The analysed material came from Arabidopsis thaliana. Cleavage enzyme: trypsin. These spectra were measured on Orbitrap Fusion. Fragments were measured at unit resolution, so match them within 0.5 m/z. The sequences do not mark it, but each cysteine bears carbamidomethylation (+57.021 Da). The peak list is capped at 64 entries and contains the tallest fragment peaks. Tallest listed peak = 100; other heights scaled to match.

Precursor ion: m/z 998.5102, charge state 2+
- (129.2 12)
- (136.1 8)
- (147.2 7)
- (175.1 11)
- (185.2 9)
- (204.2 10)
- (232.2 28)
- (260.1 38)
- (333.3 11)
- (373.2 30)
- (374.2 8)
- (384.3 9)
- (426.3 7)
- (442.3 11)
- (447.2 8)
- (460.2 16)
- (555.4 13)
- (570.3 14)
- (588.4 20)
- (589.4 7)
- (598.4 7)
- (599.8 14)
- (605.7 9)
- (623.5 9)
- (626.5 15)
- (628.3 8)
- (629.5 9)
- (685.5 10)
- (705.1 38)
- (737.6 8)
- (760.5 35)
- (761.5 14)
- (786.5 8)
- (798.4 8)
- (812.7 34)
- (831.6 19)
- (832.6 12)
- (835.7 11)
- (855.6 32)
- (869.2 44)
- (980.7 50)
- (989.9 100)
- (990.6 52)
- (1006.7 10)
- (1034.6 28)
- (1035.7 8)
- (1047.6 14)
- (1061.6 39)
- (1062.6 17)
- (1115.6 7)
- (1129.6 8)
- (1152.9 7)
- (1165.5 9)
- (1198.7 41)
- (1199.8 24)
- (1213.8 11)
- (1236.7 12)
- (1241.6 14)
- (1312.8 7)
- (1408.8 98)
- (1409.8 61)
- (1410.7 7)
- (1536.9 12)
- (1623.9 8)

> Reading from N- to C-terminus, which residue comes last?
It is arginine (R).

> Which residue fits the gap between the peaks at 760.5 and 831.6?
The two peaks differ by 71.1; this matches alanine (A), residue mass 71.0.

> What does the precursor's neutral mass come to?
1995.006 Da, which is the difference m/z − 1.00728 multiplied by 2.

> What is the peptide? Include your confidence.
CVLSQPIHVMAGQEITGR
Estimated probability: 99%

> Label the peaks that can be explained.
175.1 = y1; 232.2 = y2 or a2; 260.1 = b2; 333.3 = y3; 373.2 = b3; 374.2 = b3 iso1; 442.3 = b4-H2O; 460.2 = b4; 570.3 = b5-H2O; 588.4 = b5; 589.4 = b5 iso1; 599.8 = y11^2; 685.5 = b6; 705.1 = y13^2; 760.5 = y7; 761.5 = y7 iso1; 798.4 = b7; 812.7 = y15^2; 831.6 = y8; 832.6 = y8 iso1; 869.2 = y16^2; 989.9 = precursor-H2O^2; 1034.6 = b9; 1035.7 = b9 iso1; 1061.6 = y10; 1062.6 = y10 iso1; 1165.5 = b10; 1198.7 = y11; 1199.8 = y11 iso1; 1236.7 = b11; 1408.8 = y13; 1409.8 = y13 iso1; 1536.9 = y14; 1623.9 = y15

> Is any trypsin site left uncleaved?
No site was missed.